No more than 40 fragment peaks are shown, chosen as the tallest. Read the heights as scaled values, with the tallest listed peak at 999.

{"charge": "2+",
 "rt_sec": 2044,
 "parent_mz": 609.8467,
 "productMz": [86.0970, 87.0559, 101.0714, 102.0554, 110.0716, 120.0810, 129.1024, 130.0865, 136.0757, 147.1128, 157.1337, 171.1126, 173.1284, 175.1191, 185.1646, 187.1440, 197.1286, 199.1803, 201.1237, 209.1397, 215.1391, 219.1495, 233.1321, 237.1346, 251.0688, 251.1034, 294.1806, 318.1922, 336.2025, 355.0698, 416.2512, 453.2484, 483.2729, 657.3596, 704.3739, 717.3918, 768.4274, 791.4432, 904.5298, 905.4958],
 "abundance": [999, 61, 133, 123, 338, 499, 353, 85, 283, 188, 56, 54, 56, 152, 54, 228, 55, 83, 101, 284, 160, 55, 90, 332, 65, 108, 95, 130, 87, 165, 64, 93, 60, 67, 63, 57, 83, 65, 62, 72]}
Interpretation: TIVHFVVEFK (0.99)
PTMs: none
Formula: C60H91N13O14
Mass error: -1.6 ppm
Matched intensity: 66%
Backbone bonds with an ion: 5 of 9
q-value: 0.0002
Neutral mass: 1217.679 Da
Stretches of unproven order: T1-I2, F5-E8
Fragment annotation:
- immonium L/I, 86.0970
- immonium F, 120.0810
- y1-H2O, 129.1024
- immonium H, 110.0716
- internal VH, 237.1346
- internal VH-CO, 209.1397
- a2, 187.1440
- y1, 147.1128
- b2, 215.1391
- immonium E, 102.0554
- y2, 294.1806
- y7^2, 453.2484
- y1-NH3, 130.0865
- y6, 768.4274
- y7, 905.4958
- internal VHFV, 483.2729
- b2-H2O, 197.1286

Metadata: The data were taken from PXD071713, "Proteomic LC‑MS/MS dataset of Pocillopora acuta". The sample material stems from Pocillopora acuta. Experimental condition: material: whole larvae (pool of 10); time: planula larva. Proteolysis: trypsin. MS/MS on Q Exactive HF, fragmentation by HCD.